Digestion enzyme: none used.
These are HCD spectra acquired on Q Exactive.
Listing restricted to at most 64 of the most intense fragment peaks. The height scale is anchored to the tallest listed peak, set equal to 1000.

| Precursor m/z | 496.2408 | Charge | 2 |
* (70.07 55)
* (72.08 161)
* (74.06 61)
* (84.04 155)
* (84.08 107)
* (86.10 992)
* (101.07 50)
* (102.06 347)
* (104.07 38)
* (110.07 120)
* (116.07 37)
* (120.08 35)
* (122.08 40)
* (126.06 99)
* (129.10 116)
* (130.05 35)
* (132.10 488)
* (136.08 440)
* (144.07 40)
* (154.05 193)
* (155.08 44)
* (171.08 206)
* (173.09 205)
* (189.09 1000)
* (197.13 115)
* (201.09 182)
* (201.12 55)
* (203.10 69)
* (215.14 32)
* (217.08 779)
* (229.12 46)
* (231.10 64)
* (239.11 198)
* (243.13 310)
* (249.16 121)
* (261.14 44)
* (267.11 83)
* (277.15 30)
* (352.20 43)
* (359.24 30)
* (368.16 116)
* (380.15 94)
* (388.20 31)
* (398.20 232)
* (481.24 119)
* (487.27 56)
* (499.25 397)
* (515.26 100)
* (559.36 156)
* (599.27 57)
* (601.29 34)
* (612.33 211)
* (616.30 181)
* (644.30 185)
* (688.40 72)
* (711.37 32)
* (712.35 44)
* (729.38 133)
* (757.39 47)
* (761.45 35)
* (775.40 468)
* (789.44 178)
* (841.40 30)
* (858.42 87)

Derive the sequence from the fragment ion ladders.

The precursor ion at m/z 496.2408 carries charge 2+, so its neutral mass is 990.467 Da.

The y ladder begins at 19.018 (water plus a proton) and is read from the C-terminus:
y1 132.10: +113.08 = L/I
y2 261.14: +129.04 = E
y3 398.20: +137.06 = H
y4 499.25: +101.05 = T
y5 612.33: +113.08 = L/I
y6 775.40: +163.07 = Y
What remains between the final y ion and the whole peptide (MH+)? 216.07 = possibly C + L/I, or D + T, or E + S (order not shown)

The b series is read from the N-terminus and starts from a proton (1.007):
b2 217.08: +216.07 = possibly D + T, or E + S (order not shown)
b3 380.15: +163.07 = Y

Result: <216.07>YLTHEL, incomplete where a mass is shown. Leu and Ile weigh the same, so both are written L.

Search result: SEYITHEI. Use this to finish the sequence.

SE accounts for the 216.07 gap (calc. 216.075).
The whole peptide comes to 990.466 Da, against 990.467 measured.

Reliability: very likely, 90%
Alternatives: SEYLTHEL, long shot, 5%
Peak annotations (first sequence):
m/z 74.06: immonium T
m/z 84.04: immonium E-H2O
m/z 86.10: immonium L/I
m/z 102.06: immonium E
m/z 110.07: immonium H
m/z 132.10: y1
m/z 136.08: immonium Y
m/z 189.09: a2
m/z 197.13: IT-H2O internal
m/z 215.14: IT internal
m/z 217.08: b2
m/z 239.11: TH internal
m/z 243.13: y2-H2O
m/z 249.16: YI-CO internal
m/z 261.14: y2
m/z 267.11: HE internal
m/z 277.15: YI internal
m/z 352.20: ITH internal
m/z 368.16: THE internal
m/z 380.15: b3
m/z 388.20: y6^2
m/z 398.20: y3
m/z 481.24: y4-H2O
m/z 499.25: y4
m/z 515.26: YITH internal
m/z 612.33: y5
m/z 757.39: y6-H2O
m/z 775.40: y6